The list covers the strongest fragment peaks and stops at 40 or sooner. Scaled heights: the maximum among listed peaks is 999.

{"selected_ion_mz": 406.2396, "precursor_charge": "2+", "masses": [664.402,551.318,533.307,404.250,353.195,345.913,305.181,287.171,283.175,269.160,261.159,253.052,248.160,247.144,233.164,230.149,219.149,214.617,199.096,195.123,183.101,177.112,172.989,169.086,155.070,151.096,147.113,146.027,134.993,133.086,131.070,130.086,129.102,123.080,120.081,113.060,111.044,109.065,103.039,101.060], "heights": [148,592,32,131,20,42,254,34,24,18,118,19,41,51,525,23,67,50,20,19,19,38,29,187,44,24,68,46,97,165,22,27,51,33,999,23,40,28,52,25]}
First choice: FLFVGTK
Confidence: almost certain
Modifications: none
Theoretical neutral mass: 810.4640 Da
Precursor mass error: +0.8 ppm
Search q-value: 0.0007
Protein: Small ribosomal subunit protein uS2 (rpsB, P74071)
Location: 67-73
Measured neutral mass: 810.465 Da
Interpreted peaks: 147.113 [y1], 248.160 [y2], 305.181 [y3], 404.250 [y4], 551.318 [y5], 664.402 [y6], 261.159 [b2], 129.102 [y1-H2O], 130.086 [y1-NH3], 230.149 [y2-H2O], 287.171 [y3-H2O], 533.307 [y5-H2O], 233.164 [a2], 219.149 [internal FV-CO], 247.144 [internal FV], 120.081 [imm(F)]

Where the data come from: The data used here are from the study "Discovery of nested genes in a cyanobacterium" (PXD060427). Origin (species): Synechocystis sp. PCC 6803. Experimental condition: strain: PCC 6803 wild type; material: cells; genotype: wild type carrying rhamnose-inducible FLAG-tagged protein plasmid; medium: CD medium, high-density cultivation; time: 24 h after rhamnose induction; extract: anti-FLAG co-immunoprecipitation eluate. The proteins had been digested by trypsin. Acquired on Q Exactive HF. Fragments with a clear isotope pattern were recalculated as singly charged ions.